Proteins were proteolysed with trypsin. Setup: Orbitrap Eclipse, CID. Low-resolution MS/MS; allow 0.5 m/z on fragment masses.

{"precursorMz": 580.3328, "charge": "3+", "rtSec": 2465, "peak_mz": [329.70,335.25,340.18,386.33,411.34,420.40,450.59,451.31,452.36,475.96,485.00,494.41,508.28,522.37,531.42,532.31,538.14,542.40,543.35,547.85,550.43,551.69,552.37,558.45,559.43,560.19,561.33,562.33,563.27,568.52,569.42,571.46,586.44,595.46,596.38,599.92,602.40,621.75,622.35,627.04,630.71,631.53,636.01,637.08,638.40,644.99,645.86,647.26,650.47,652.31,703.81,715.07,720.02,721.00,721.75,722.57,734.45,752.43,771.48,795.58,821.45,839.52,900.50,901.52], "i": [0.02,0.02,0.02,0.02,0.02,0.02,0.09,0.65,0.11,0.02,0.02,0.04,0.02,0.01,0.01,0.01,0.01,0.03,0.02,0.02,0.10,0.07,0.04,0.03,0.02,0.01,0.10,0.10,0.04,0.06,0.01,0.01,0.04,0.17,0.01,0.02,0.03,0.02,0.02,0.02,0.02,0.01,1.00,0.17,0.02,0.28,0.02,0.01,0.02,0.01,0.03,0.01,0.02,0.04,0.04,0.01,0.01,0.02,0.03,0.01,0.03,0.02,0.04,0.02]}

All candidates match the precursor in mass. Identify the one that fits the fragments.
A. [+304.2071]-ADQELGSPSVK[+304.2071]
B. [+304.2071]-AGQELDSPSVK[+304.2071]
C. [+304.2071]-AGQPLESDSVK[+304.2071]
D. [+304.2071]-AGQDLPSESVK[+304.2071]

[+304.2071]-AGQPLESDSVK[+304.2071], labeled C.

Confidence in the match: almost certain
Peak assignments:
451.31: y1
550.43: y2
752.43: y4
420.40: y5++
561.33: b3
771.48: b5
900.50: b6
450.59: b6++
494.41: b7++
595.46: b9++
821.45: y5-H2O
586.44: b9-H2O++
636.01: b10-H2O++
644.99: b10++ or y9-H2O++
452.36: y1 isotope
901.52: b6 isotope